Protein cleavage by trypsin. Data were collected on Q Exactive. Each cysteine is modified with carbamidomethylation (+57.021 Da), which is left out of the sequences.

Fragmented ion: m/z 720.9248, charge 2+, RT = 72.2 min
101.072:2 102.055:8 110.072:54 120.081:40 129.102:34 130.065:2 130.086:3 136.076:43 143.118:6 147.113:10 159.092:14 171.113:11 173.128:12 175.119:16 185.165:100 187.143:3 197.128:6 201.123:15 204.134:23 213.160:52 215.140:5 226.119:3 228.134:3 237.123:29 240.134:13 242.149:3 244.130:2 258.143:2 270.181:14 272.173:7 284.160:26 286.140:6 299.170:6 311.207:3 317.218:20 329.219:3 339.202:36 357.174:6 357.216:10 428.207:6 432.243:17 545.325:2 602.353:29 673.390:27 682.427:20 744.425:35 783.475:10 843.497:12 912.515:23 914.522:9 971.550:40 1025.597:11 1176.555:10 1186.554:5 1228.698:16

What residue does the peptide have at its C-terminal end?
K (lysine).

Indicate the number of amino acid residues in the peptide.
Length: 16 residues.

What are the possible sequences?
- IVGSIGAVAAGLDLGK: 0.99

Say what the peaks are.
129.102 -> y1-H2O; 130.086 -> y1-NH3; 143.118 -> int. IG-CO; 147.113 -> y1; 171.113 -> int. IG; 173.128 -> int. SI-CO; 185.165 -> a2; 201.123 -> int. SI; 204.134 -> y2; 213.160 -> b2; 226.119 -> int. VGS-H2O; 228.134 -> int. GAV; 240.134 -> int. GSI-H2O; 242.149 -> int. IGA; 244.130 -> int. VGS; 258.143 -> int. GSI; 270.181 -> b3; 286.140 -> int. GLD; 299.170 -> int. GAVA; 317.218 -> y3; 329.219 -> a4; 339.202 -> b4-H2O; 357.216 -> b4; 432.243 -> y4; 545.325 -> y5; 602.353 -> y6; 673.390 -> y7; 744.425 -> y8; 843.497 -> y9; 914.522 -> y10; 971.550 -> y11; 1228.698 -> y14

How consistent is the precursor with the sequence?
By calculation the m/z is 720.9247, which means an error of +0.2 ppm.

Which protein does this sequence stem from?
Chloride channel protein CLC-a (CLC-A, P92941), residues 187 to 202 (not unique: other genes encoding it, 5).